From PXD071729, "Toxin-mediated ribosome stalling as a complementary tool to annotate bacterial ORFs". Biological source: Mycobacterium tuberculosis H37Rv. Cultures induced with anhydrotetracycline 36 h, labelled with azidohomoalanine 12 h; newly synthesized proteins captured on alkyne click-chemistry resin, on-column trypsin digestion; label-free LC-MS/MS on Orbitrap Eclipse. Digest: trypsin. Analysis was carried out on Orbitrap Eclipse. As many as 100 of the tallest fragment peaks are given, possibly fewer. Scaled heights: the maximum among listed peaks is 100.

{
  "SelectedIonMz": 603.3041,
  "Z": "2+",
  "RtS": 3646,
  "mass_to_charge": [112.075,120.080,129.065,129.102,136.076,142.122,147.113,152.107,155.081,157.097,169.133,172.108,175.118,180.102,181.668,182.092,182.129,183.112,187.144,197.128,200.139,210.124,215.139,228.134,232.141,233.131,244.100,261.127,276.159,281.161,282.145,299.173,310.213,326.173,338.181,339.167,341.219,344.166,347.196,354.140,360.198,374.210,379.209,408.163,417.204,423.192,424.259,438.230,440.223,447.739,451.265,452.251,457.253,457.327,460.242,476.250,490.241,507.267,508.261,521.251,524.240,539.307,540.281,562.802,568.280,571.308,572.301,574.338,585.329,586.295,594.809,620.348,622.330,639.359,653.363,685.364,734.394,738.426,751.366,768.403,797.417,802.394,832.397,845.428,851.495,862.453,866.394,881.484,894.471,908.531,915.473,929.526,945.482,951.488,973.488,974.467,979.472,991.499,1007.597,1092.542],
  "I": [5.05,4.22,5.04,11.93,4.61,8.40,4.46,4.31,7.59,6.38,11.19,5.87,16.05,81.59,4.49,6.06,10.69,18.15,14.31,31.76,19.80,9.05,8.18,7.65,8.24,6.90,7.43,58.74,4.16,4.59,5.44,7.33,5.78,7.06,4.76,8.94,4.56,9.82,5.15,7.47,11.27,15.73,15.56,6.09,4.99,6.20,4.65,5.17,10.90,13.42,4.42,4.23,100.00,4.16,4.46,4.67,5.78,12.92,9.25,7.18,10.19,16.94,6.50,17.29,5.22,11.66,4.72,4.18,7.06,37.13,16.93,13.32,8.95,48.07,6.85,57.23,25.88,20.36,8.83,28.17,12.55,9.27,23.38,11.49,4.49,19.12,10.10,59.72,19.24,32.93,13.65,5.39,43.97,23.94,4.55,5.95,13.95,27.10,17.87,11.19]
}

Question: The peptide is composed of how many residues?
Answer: 11 residues.

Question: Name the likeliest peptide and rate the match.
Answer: LM(ox)LM(ox)VEPGAGR 99%

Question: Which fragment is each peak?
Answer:
- 175.12: y1
- 197.13: b2-64
- 232.14: y2
- 233.13: a2
- 261.13: b2
- 310.21: b3-64
- 326.17: internal VEP
- 360.20: y4
- 374.21: b3
- 408.16: internal M(ox)LM(ox)
- 440.22: y5-17
- 457.25: y5
- 521.25: b4
- 568.28: y6-18
- 571.31: parent-64^2+
- 586.30: y6
- 685.36: y7
- 768.40: y8-64
- 832.40: y8
- 881.48: y9-64
- 945.48: y9
- 974.47: b9
Likely also present: LTEQNLQGFR/2 at m/z 603.32, with b2 215.14, y3 379.21, y4 507.27, y5 620.35, y6 734.39, y7 862.45, y8 991.50, y9 1092.54